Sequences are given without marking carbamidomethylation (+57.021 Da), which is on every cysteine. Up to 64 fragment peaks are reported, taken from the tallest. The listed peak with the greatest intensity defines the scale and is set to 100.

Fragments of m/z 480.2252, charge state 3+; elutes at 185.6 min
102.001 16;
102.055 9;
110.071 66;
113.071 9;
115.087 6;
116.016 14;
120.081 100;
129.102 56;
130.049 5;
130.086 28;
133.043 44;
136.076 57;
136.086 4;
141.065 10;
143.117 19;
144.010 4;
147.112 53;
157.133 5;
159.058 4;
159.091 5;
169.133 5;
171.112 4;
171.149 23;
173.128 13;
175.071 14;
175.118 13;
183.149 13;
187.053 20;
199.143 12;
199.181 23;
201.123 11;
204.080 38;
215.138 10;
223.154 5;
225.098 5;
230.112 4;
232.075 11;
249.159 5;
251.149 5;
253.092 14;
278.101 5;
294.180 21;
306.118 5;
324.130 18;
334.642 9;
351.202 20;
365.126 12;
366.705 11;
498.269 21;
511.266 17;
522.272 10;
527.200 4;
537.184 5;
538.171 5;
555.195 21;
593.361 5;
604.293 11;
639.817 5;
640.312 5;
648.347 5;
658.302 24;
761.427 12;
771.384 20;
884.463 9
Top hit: CAADHIICFGFK
Confidence: 0.99
Mods: only the fixed ones; Precursor error: +0.3 ppm; Cleavages seen: 10 of 11; Source protein: 40S ribosomal protein S24 (TRIADDRAFT_63155, B3SDG9); Residues: 51-62; Observed mass: 1437.654 Da; Residues the ladder does not order: A3-D4
Assigned peaks: immonium F 120.08, immonium H 110.07, y1-H2O+ 129.10, y1+ 147.11, a1+ 133.04, a2+ 204.08, y1-NH3+ 130.09, y5+ 658.30, y4+ 498.27, b5+ 555.20, y2+ 294.18, y3+ 351.20, y6+ 771.38, internal-ADH 324.13, y8++ 511.27, internal-DH 253.09, internal-CFG 365.13, y10++ 604.29, b2+ 232.08, y7+ 884.46, b6++ 334.64, internal-HI 251.15, internal-DH-CO 225.10, y11++ 639.82, internal-HI-CO 223.15, b5++ 278.10, b5-H2O+ 537.18, a5+ 527.20

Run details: The sample was prepared from Trichoplax sp. H2. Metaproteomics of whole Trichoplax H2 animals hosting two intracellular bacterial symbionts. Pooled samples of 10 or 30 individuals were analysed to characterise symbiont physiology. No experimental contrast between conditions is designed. Experimental condition: material: whole animals. Digestion enzyme: trypsin. Which instrument and fragmentation? Q Exactive and HCD.